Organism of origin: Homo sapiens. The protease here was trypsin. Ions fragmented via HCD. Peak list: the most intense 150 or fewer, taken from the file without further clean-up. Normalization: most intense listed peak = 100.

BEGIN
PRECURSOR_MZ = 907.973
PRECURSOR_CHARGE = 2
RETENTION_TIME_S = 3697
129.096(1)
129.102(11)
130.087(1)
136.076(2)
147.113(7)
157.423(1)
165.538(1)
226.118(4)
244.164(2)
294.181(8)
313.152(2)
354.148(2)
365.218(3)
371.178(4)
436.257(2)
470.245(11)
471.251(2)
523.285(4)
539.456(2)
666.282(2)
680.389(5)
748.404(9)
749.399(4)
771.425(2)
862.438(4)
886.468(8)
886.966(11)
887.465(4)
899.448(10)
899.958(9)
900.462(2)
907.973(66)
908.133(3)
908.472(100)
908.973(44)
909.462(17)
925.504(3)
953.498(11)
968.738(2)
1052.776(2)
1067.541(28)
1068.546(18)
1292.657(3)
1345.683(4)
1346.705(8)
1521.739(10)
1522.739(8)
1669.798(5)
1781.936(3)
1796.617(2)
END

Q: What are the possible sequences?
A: [+43.0058]-GNRVPLC[+57.0215]INPQSAAFK
Assignment confidence: 99%

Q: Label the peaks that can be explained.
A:
908.472 → parent++ M+1
907.973 → parent++
908.973 → parent++ M+2
1067.541 → b(9)
1068.546 → b(9) M+1
470.245 → b(4)
129.102 → y(1)-H2O
953.498 → b(8)
899.448 → parent-NH3++
1521.739 → b(14)
899.958 → parent-NH3++ M+1
748.404 → y(7)
294.181 → y(2)
1522.739 → b(14) M+1
147.113 → y(1)
680.389 → b(6)
862.438 → y(8)
371.178 → b(3)
523.285 → y(5)
1345.683 → y(12)
226.118 → PQ internal
365.218 → y(3)
1292.657 → b(11)
925.504 → a(8)
900.462 → parent-NH3++ M+2
471.251 → b(4) M+1
436.257 → y(4)
354.148 → b(3)-NH3
313.152 → PQS internal
130.087 → y(1)-NH3

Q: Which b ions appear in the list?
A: b3, b4, b6, b8, b9, b11 and b14.